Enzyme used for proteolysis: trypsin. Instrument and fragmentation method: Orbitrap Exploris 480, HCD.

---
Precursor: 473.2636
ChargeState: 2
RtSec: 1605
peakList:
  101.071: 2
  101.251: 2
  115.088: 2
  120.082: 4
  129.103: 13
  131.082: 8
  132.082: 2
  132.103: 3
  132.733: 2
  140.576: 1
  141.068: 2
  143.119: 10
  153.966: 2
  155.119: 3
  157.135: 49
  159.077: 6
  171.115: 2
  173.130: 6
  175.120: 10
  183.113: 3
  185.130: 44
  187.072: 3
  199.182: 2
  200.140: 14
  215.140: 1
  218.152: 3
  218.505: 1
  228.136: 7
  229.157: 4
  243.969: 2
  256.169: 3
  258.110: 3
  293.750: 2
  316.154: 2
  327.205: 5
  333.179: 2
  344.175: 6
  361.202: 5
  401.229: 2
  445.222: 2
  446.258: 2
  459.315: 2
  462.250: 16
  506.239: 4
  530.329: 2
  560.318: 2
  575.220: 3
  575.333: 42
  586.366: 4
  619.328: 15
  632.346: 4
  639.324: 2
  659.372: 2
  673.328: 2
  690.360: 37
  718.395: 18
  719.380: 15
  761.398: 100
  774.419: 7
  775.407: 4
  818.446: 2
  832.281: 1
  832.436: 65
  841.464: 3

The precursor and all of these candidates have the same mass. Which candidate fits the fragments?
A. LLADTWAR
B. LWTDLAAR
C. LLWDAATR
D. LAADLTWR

Candidate D: LAADLTWR. Match counts for b and y ions: 2 for A, 2 for B, 2 for C and 9 for D.

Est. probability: 99%
Peak labels: a_2 at 157.135; int AD-CO at 159.077; y_1 at 175.120; b_2 at 185.130; int AD at 187.072; int LT at 215.140; b_3 at 256.169; int AAD at 258.110; y_2-NH3 at 344.175; y_2 at 361.202; y_3-NH3 at 445.222; y_3 at 462.250; y_4 at 575.333; y_5-NH3 at 673.328; y_5 at 690.360; y_6 at 761.398; y_7 at 832.436